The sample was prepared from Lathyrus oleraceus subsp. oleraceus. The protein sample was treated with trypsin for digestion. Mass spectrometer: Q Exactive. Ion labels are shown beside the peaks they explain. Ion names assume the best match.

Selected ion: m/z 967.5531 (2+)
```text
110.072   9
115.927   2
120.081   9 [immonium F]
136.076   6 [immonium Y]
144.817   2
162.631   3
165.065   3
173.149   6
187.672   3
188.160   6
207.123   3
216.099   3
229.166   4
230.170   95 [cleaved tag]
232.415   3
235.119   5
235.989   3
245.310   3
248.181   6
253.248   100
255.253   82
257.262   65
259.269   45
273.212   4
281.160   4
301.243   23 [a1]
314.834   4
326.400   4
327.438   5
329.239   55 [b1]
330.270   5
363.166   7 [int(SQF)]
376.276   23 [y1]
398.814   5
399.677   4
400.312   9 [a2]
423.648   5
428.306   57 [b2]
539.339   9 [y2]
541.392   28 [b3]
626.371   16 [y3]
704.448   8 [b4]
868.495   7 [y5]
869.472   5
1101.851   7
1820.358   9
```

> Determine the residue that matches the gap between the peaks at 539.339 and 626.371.
The two peaks differ by 87.032; this matches serine (S), residue mass 87.032.

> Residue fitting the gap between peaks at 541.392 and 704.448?
The two peaks differ by 163.056; this matches tyrosine (Y), residue mass 163.063.

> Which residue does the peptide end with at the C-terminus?
K, lysine.

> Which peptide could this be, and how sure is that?
1. (+229.16)-VVIYSQFLESYK(+229.16): very high, 99%

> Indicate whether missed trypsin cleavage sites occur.
It has none.

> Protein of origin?
26S proteasome regulatory subunit RPN7 (KIW84_041995, A0A9D4XE58, Pisum sativum), residues 300 to 311.

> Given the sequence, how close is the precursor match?
m/z (calc) = 967.5556; error = -2.6 ppm.

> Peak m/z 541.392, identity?
The peak at m/z 541.392 belongs to b3, i.e. the first 3 residues (VVI), charge 1+.